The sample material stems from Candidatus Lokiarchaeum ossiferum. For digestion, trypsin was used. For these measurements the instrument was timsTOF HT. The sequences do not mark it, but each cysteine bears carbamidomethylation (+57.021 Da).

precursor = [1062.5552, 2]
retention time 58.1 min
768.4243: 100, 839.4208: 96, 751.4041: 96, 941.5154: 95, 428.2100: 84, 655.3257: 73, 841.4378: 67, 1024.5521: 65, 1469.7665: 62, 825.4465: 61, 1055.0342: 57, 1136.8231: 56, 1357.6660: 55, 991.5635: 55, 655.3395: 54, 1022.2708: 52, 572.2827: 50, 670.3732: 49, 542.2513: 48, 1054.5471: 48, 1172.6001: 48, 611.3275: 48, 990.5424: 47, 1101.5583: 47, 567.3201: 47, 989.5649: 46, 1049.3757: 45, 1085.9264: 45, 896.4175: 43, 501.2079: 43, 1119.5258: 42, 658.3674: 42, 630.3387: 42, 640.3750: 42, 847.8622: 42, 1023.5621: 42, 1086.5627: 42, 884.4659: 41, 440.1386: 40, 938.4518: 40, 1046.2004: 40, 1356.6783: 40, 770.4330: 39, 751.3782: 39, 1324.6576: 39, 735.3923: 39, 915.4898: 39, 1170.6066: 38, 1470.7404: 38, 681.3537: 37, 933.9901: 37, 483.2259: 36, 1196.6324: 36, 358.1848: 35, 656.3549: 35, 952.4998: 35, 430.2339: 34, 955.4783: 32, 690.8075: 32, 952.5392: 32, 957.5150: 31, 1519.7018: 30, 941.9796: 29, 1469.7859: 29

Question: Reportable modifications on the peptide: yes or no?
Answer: The answer is no.

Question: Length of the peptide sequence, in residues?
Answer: The peptide is 20 residues long.

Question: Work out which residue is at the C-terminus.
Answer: The residue is lysine (K).

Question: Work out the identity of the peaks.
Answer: 567.3201 -> y5+, 681.3537 -> y6+ +N, 839.4208 -> y8+ +GT, 952.4998 -> y9+ +I, 1023.5621 -> y10+ +A, 1170.6066 -> y11+ +F, 1356.6783 -> y13+ +GE, 1469.7665 -> y14+ +L, 735.3923 -> y14++, 884.4659 -> y17++ +ANI, 428.2100 -> b4+, 542.2513 -> b5+ +N, 655.3395 -> b6+ +I, 768.4243 -> b7+ +L, 825.4465 -> b8+ +G, 1101.5583 -> b10+ +EF, 1172.6001 -> b11+ +A, 751.4041 -> b7-NH3+

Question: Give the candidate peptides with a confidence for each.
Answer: IENANILGEFAIGTNYGVTK
How sure: very strong

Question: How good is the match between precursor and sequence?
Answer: With a calculated m/z of 1062.5522, the error comes to +2.8 ppm.

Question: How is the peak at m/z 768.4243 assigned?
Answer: The peak at m/z 768.4243 is b7+: the first 7 residues (IENANIL), charge 1+.

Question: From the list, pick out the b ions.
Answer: b4, b5, b6, b7, b8, b10 and b11.

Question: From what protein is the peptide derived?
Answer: Aminopeptidase (NEF87_000897, A0ABY6HM77), residues 285 to 304.